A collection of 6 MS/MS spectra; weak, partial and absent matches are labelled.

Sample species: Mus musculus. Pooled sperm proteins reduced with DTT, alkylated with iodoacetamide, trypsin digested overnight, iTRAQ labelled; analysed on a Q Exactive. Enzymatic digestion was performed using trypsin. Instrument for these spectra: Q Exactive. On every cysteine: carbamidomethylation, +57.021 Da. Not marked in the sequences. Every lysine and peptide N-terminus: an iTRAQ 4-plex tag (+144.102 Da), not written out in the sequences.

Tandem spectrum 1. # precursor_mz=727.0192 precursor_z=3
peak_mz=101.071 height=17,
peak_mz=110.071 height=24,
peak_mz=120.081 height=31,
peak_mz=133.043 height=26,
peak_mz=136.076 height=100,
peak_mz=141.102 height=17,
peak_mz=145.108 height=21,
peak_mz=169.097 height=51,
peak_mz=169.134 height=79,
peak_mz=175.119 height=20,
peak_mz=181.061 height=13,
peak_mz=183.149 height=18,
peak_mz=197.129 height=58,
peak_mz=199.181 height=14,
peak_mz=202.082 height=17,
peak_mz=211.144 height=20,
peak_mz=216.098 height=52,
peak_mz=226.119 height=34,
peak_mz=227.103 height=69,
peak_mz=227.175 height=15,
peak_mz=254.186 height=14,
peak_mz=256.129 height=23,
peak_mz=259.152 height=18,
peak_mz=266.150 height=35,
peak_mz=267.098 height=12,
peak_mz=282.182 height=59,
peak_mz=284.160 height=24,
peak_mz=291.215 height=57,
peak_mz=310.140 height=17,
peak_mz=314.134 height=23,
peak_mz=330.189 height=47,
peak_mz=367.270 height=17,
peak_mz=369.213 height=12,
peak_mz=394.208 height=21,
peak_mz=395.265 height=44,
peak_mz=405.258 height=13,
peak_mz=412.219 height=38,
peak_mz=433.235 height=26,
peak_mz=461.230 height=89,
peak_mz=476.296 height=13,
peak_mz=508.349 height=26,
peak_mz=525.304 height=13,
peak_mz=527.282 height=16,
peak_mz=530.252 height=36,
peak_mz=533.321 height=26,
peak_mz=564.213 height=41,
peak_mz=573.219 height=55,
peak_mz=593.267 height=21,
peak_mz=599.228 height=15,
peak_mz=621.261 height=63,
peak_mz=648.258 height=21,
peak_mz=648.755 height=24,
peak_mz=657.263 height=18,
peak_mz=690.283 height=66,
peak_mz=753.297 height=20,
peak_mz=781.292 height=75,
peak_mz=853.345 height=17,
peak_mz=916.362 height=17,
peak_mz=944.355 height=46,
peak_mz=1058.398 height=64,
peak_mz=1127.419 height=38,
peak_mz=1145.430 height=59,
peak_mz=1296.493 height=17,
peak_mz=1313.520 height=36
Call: NAMCCYNSPAIILPVSQP, secure
Chemical formula: C91[13C]3H151N24[15N]O28S3 | Precursor mass error: -1.6 ppm | Cleavages seen: 10 of 17 | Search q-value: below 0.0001 | Measured neutral mass: 2178.036 Da
Assigned peaks: 527.282 [y5], 259.152 [b1], 330.189 [b2], 461.230 [b3], 621.261 [b4], 781.292 [b5], 944.355 [b6], 1058.398 [b7], 1145.430 [b8], 1313.520 [b10], 226.119 [y2-H2O], 227.103 [y2-NH3], 314.134 [y3-NH3], 412.219 [y4-H2O], 1127.419 [b8-H2O], 1296.493 [b10-NH3], 433.235 [a3], 593.267 [a4], 753.297 [a5], 916.362 [a6], 256.129 [int. SPA], 266.150 [int. PVS-H2O], 282.182 [int. PAI], 284.160 [int. PVS], 369.213 [int. SPAI], 395.265 [int. PAII], 508.349 [int. PAIIL], 101.071 [Q immonium], 133.043 [C(cam) immonium], 136.076 [Y immonium], 145.108 [tag ion]

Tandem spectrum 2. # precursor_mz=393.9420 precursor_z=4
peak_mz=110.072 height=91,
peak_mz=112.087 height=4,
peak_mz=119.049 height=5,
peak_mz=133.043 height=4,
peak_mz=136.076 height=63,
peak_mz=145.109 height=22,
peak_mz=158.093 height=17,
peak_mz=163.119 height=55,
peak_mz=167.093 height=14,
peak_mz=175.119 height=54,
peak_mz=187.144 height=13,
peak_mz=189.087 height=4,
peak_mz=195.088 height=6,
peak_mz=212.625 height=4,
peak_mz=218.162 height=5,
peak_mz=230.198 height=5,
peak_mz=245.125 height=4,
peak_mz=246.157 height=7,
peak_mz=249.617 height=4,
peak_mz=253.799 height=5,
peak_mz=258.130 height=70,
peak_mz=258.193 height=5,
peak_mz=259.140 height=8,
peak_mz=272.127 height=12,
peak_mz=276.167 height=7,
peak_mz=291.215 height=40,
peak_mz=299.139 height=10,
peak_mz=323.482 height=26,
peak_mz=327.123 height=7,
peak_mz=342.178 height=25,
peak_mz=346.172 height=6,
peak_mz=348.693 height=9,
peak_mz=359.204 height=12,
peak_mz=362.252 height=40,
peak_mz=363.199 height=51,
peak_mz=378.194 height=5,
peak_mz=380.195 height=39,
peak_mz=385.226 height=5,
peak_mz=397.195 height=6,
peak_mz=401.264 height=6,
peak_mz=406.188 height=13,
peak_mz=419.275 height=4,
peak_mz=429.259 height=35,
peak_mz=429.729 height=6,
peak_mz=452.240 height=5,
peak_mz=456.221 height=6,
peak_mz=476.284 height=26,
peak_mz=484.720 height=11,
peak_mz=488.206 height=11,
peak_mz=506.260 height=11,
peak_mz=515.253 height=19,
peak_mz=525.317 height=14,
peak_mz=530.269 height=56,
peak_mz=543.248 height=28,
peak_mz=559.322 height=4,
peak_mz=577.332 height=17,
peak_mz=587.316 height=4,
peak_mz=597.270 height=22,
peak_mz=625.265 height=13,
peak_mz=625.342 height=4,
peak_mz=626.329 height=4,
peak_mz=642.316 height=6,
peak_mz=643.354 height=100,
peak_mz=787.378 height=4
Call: TCHVCGHTLSTR, secure
Chemical formula: C60[13C]3H105N22[15N]O20S2 | Precursor mass error: -1.9 ppm | Cleavages seen: 9 of 11 | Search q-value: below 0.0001 | Measured neutral mass: 1571.739 Da
Assigned peaks: 175.119 [y1], 276.167 [y2], 363.199 [y3], 476.284 [y4], 577.332 [y5], 246.157 [b1], 406.188 [b2], 543.248 [b3], 272.127 [b3++], 642.316 [b4], 158.093 [y1-NH3], 259.140 [y2-NH3], 346.172 [y3-NH3], 559.322 [y5-H2O], 348.693 [y6-H2O++], 218.162 [a1], 378.194 [a2], 515.253 [a3], 110.072 [H immonium], 112.087 [R-NH3 immonium], 133.043 [C(cam) immonium], 145.109 [tag ion]

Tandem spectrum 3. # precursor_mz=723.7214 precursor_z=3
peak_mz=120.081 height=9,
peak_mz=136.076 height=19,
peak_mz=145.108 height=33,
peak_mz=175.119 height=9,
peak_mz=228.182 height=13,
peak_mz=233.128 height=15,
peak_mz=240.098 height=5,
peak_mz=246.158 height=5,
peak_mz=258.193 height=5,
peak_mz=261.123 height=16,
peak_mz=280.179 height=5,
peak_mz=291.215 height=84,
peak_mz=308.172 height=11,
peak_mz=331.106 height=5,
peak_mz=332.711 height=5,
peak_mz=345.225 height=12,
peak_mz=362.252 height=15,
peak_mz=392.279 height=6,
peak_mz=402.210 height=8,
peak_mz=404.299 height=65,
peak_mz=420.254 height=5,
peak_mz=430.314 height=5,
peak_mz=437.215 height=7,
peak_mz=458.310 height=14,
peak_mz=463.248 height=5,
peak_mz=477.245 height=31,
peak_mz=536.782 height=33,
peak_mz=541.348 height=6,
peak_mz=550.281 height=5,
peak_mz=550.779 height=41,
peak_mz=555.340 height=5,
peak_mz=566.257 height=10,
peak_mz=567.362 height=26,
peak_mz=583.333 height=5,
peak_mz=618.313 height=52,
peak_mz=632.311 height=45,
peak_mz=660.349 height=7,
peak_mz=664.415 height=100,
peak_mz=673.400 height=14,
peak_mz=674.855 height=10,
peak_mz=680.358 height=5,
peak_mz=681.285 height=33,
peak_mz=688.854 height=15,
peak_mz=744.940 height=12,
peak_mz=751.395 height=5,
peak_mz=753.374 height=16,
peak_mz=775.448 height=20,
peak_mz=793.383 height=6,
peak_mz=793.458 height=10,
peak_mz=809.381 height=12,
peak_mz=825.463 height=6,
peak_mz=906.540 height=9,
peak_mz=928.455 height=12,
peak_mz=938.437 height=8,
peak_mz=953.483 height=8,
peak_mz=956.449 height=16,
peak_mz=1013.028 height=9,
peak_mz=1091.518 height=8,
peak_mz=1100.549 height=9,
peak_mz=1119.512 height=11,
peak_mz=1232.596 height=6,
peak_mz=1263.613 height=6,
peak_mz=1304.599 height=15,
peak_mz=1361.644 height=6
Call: YEEDKFYLEPYLK, secure
Chemical formula: C96[13C]9H153N18[15N]3O28 | Precursor mass error: +0.8 ppm | Cleavages seen: 12 of 12 | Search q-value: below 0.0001 | Measured neutral mass: 2168.142 Da
Assigned peaks: 291.215 [y1], 404.299 [y2], 567.362 [y3], 664.415 [y4], 332.711 [y4++], 793.458 [y5], 906.540 [y6], 744.940 [y9++], 308.172 [b1], 437.215 [b2], 566.257 [b3], 681.285 [b4], 953.483 [b5], 477.245 [b5++], 1100.549 [b6], 550.779 [b6++], 1263.613 [b7], 632.311 [b7++], 688.854 [b8++], 753.374 [b9++], 775.448 [y5-H2O], 793.383 [b10-NH3++], 280.179 [a1], 233.128 [int. PY-CO], 261.123 [int. PY], 583.333 [int. KFY], 120.081 [F immonium], 136.076 [Y immonium], 145.108 [tag ion]

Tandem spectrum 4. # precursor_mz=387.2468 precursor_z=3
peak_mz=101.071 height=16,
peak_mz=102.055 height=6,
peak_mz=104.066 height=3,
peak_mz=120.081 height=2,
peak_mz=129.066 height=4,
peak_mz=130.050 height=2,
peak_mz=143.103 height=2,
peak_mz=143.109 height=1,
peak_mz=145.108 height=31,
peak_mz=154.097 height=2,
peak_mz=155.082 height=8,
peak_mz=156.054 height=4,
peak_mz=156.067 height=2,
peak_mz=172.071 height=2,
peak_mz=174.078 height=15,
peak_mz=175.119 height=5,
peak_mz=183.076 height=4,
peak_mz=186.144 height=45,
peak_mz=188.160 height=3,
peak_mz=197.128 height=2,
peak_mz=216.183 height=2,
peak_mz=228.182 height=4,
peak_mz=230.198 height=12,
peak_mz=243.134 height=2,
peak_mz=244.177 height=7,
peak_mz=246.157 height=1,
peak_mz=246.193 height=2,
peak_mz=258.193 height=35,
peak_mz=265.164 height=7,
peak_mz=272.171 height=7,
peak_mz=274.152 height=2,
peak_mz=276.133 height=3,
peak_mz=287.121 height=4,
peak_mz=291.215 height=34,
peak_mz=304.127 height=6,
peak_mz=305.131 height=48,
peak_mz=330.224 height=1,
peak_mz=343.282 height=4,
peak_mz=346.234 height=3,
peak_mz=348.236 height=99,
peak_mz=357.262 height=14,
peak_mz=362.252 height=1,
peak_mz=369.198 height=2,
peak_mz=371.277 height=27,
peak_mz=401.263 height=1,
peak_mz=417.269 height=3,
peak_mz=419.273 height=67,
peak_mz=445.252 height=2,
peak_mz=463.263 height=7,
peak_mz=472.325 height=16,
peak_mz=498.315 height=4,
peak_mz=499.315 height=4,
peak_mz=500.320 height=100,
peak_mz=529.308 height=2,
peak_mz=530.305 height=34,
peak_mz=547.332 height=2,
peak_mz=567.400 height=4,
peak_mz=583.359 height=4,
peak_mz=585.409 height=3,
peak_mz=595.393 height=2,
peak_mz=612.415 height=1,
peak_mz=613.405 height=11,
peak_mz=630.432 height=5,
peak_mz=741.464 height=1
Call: LLELQAGK, secure
Chemical formula: C47[13C]6H94N12[15N]2O14 | Precursor mass error: -2.6 ppm | Cleavages seen: 7 of 7 | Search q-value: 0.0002 | Measured neutral mass: 1158.719 Da
Assigned peaks: 291.215 [y1], 348.236 [y2], 419.273 [y3], 547.332 [y4], 258.193 [b1], 371.277 [b2], 500.320 [b3], 613.405 [b4], 741.464 [b5], 330.224 [y2-H2O], 401.263 [y3-H2O], 530.305 [y4-NH3], 595.393 [b4-H2O], 230.198 [a1], 343.282 [a2], 472.325 [a3], 585.409 [a4], 129.066 [int. AG], 243.134 [int. LE], 101.071 [Q immonium], 102.055 [E immonium], 145.108 [tag ion]

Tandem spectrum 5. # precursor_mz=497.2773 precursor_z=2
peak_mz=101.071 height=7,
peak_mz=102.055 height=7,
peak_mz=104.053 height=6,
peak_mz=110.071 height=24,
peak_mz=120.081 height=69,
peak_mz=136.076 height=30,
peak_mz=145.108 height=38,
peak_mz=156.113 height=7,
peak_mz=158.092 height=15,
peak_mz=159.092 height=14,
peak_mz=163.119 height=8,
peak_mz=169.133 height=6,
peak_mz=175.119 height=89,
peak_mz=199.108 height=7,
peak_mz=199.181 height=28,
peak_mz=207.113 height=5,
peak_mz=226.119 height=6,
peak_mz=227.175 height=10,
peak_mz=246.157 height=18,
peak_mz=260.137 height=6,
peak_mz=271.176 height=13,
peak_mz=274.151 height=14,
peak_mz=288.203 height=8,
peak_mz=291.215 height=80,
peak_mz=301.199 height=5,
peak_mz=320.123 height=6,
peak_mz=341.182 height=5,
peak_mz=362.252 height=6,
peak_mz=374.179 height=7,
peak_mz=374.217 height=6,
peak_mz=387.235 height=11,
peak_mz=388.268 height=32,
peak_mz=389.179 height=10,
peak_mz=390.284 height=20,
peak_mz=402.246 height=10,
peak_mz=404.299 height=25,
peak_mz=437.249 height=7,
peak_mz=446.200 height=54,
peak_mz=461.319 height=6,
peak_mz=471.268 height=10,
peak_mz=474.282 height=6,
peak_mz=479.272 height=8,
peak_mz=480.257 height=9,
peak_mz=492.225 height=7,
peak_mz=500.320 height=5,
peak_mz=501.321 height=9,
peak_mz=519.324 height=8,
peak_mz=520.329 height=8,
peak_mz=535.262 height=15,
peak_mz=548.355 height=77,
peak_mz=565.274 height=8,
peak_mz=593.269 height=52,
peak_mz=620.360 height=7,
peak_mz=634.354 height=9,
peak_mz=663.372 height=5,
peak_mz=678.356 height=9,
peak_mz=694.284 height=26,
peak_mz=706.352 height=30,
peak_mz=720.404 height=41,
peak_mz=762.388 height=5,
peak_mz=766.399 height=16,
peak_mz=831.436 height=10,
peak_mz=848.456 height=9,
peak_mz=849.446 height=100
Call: EGDFLLR, favoured; EGDFLIR, outside chance
Mass alone cannot separate the I and L versions.
Measured neutral mass: 992.540 Da
Assigned peaks (top candidate): 175.119 [y1], 288.203 [y2], 548.355 [y4], 720.404 [y6], 274.151 [b1], 446.200 [b3], 593.269 [b4], 706.352 [b5], 158.092 [y1-NH3], 271.176 [y2-NH3], 246.157 [a1], 565.274 [a4], 678.356 [a5], 199.181 [int. LL-CO], 227.175 [int. LL], 320.123 [int. GDF], 102.055 [E immonium], 120.081 [F immonium], 145.108 [tag ion]

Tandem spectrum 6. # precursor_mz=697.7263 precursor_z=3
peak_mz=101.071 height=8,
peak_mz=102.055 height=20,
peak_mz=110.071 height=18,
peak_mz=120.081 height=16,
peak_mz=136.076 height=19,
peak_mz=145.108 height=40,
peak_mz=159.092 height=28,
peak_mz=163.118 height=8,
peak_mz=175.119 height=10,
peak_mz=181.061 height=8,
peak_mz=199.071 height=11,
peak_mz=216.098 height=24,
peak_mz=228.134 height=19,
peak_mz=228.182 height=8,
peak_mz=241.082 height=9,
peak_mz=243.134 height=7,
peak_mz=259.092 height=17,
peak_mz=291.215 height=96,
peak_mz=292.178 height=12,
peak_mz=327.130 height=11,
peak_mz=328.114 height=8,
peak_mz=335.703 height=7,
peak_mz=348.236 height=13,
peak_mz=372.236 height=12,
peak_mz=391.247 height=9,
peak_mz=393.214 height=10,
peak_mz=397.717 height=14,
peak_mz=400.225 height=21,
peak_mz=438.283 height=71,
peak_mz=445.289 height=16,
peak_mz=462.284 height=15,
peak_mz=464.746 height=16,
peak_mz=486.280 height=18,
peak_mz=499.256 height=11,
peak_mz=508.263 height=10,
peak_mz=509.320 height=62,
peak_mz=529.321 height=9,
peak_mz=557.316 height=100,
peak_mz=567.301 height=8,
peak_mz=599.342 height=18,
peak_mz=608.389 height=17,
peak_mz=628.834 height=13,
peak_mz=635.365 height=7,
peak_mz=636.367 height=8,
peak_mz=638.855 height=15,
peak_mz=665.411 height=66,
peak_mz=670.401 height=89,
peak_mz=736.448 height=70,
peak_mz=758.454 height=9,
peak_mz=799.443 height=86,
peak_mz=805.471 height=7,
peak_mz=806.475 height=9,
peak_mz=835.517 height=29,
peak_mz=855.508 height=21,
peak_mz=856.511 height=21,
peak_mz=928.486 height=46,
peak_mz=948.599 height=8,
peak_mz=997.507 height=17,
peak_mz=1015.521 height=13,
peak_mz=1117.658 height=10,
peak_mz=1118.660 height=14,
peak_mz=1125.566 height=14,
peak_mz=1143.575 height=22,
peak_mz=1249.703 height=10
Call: VQGGALEESQLVAGVAFK, secure
Chemical formula: C88[13C]6H155N23[15N]2O28 | Precursor mass error: -2.1 ppm | Cleavages seen: 15 of 17 | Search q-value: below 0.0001 | Measured neutral mass: 2090.157 Da
Assigned peaks: 291.215 [y1], 438.283 [y2], 509.320 [y3], 608.389 [y4], 665.411 [y5], 736.448 [y6], 835.517 [y7], 948.599 [y8], 372.236 [b2], 486.280 [b4], 557.316 [b5], 670.401 [b6], 799.443 [b7], 928.486 [b8], 1015.521 [b9], 1143.575 [b10], 997.507 [b9-H2O], 1125.566 [b10-H2O], 529.321 [a5], 216.098 [int. SQ], 228.134 [int. VAG], 241.082 [int. EE-H2O], 243.134 [int. LE], 259.092 [int. EE], 101.071 [Q immonium], 102.055 [E immonium], 120.081 [F immonium], 145.108 [tag ion]